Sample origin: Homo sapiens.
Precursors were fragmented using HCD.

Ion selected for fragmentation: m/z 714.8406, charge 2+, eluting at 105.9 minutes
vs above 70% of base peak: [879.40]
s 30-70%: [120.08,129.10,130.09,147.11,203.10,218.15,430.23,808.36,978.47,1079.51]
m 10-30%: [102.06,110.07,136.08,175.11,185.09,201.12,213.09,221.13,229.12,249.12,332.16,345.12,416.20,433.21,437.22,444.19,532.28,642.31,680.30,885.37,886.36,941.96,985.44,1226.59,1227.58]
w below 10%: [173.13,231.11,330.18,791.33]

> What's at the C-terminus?
D (aspartate).

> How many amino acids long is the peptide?
Number of residues: 12.

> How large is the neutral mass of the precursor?
The m/z less the proton mass (1.00728), all multiplied by 2, is 1427.667 Da.

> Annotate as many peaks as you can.
- y3+ +RFD, 437.22
- y5+ +NE, 680.30
- y6+ +Q, 808.36
- y7+ +A, 879.40
- y8+ +V, 978.47
- y9+ +T, 1079.51
- y10+ +F, 1226.59
- b2+ +TT, 203.10
- y6-NH3+, 791.33
- b2-H2O+, 185.09
- b3-H2O+, 332.16
- b4-H2O+, 433.21
- b5-H2O+, 532.28
- a2+, 175.11
- TV-CO internal, 173.13
- TV internal, 201.12
- TF-CO internal, 221.13
- TF-H2O internal, 231.11
- TF internal, 249.12
- immonium E, 102.06
- immonium F, 120.08

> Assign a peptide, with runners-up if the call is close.
TTFTVAQNERFD
Chance of being right: 0.99
Other possibilities: none close

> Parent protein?
Sulfotransferase 1A1 (SULT1A1, P50225), residues 266 to 277 (shared; other genes: 3).

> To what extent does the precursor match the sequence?
Theory gives m/z 714.8413; the error is then -1.0 ppm.

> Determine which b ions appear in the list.
b2.

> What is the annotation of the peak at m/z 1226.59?
The peak at m/z 1226.59 comes from y10+, that is, the last 10 residues (FTVAQNERFD), charge 1+.